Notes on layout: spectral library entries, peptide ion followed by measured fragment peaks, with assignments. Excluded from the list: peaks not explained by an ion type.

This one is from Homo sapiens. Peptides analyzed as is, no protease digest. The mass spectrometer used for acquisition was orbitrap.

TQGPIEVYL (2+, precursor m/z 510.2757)
136.076 100 <imm(Y)>;
86.097 35 <imm(L/I)>;
132.102 24 <y1>;
295.165 24 <y2>;
72.081 21 <imm(V)>;
626.312 8 <b6>;
397.208 8 <internal GPIE>;
340.189 6 <internal PIE>;
725.383 5 <b7>;
230.114 3 <b2>;
155.081 3 <internal GP>;
608.303 3 <b6-H2O>;
707.374 3 <b7-H2O>;
84.045 2 <imm(E-H2O)>;
708.362 2 <b7-NH3>;
102.055 2 <imm(E)>;
497.271 2 <b5>;
479.264 2 <b5-H2O>;
287.136 1 <b3>;
101.071 1 <imm(Q)>
Confidence: 0.99

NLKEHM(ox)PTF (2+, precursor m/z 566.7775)
200.140 100 <a2>;
364.188 63 <y3>;
86.097 44 <imm(L/I)>;
199.107 42 <internal PT>;
705.362 27 <b6-CH4SO>;
171.113 26 <internal PT-CO>;
120.081 24 <imm(F)>;
769.380 23 <b6>;
267.133 21 <y2>;
622.326 19 <b5>;
905.413 17 <y7>;
110.071 16 <imm(H)>;
542.238 15 <internal KEHM(ox)>;
228.134 15 <b2>;
414.145 15 <internal EHM(ox)>;
166.086 14 <y1>;
87.056 11 <a1>;
181.097 10 <internal PT-H2O>;
594.335 7 <a5>;
245.095 7 <internal M(ox)P>;
534.777 6 <prec-CH4SO²⁺>;
447.223 6 <y4-CH4SO>;
467.262 6 <b4-H2O>;
485.275 5 <b4>;
605.308 5 <b5-NH3>;
346.177 5 <y3-H2O>;
102.056 4 <imm(E)>;
285.102 4 <internal HM(ox)>;
493.216 4 <y4-H2O>;
385.185 4 <b6²⁺>;
395.204 4 <internal KEH>;
511.221 4 <y4>;
396.134 3 <internal EHM(ox)-H2O>;
249.123 3 <y2-H2O>;
211.107 3 <b2-NH3>
Confidence: 0.99

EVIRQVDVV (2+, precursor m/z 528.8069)
840.460 100 <b7>;
86.097 35 <imm(L/I)>;
822.447 34 <b7-H2O>;
118.087 29 <y1>;
201.124 21 <a2>;
939.525 16 <b8>;
200.140 14 <internal QV-CO>;
608.347 12 <b5-H2O>;
499.263 12 <internal RQVD>;
217.155 12 <y2>;
187.109 10 <internal VD-CO>;
215.103 8 <internal VD>;
229.118 7 <b2>;
84.045 7 <imm(E-H2O)>;
211.108 6 <b2-H2O>;
324.193 5 <b3-H2O>;
480.294 5 <b4-H2O>;
725.432 5 <b6>;
101.071 4 <imm(Q)>;
828.491 3 <y7>;
697.439 3 <a6>;
498.310 3 <b4>;
921.511 3 <b8-H2O>;
715.416 2 <y6>;
707.414 2 <b6-H2O>;
228.136 2 <internal QV>;
626.364 2 <b5>;
102.056 2 <a1>
Confidence: 0.99

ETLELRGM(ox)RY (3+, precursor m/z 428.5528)
876.470 100 <y7-CH4SO>;
989.555 90 <y8-CH4SO>;
940.465 86 <y7>;
811.427 60 <y6>;
1053.549 35 <y8>;
102.055 27 <a1>;
922.458 24 <y7-H2O>;
136.076 18 <imm(Y)>;
213.088 14 <b2-H2O>;
478.238 9 <y4-CH4SO>;
203.102 8 <a2>;
542.240 5 <y4>;
349.674 5 <y5²⁺>;
577.798 4 <y9²⁺>
Confidence: 0.99

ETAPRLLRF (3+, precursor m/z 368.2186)
801.510 100 <y6>;
872.547 71 <y7>;
1102.636 49 <prec>;
84.045 26 <imm(E-H2O)>;
973.592 20 <y8>;
86.097 16 <imm(L/I)>;
784.488 15 <y6-NH3>;
704.457 14 <y5>;
203.103 12 <a2>;
120.081 12 <imm(F)>;
548.355 11 <y4>;
213.088 8 <b2-H2O>;
145.097 8 <internal TA-CO>;
435.272 5 <y3>;
166.087 5 <y1>;
254.161 4 <internal PR>;
305.162 3 <y2-NH3>;
173.092 3 <internal TA>;
267.842 3 <y6³⁺>;
687.430 2 <y5-NH3>;
155.082 2 <internal TA-H2O>;
537.282 1 <b5-H2O>;
480.330 1 <internal PRLL>;
112.087 1 <imm(R-NH3)>
Confidence: 0.99

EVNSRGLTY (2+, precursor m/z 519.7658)
810.414 100 <y7>;
201.124 77 <a2>;
182.082 77 <y1>;
136.076 42 <imm(Y)>;
738.390 36 <b7-H2O>;
283.129 35 <y2>;
74.061 30 <imm(T)>;
839.438 29 <b8-H2O>;
625.307 24 <b6-H2O>;
86.097 23 <imm(L/I)>;
696.366 18 <y6>;
756.403 16 <b7>;
728.404 14 <a7>;
857.455 13 <b8>;
211.108 12 <b2-H2O>;
72.080 10 <imm(V)>;
229.118 10 <b2>;
102.056 10 <a1>;
84.045 8 <imm(E-H2O)>;
265.118 7 <y2-H2O>;
87.056 6 <imm(N)>;
215.139 5 <internal LT>;
568.285 5 <b5-H2O>;
792.394 4 <y7-H2O>;
643.319 4 <b6>;
829.452 4 <a8>;
325.151 4 <b3-H2O>;
609.339 3 <y5>;
909.474 2 <y8>;
586.298 2 <b5>
Confidence: 0.99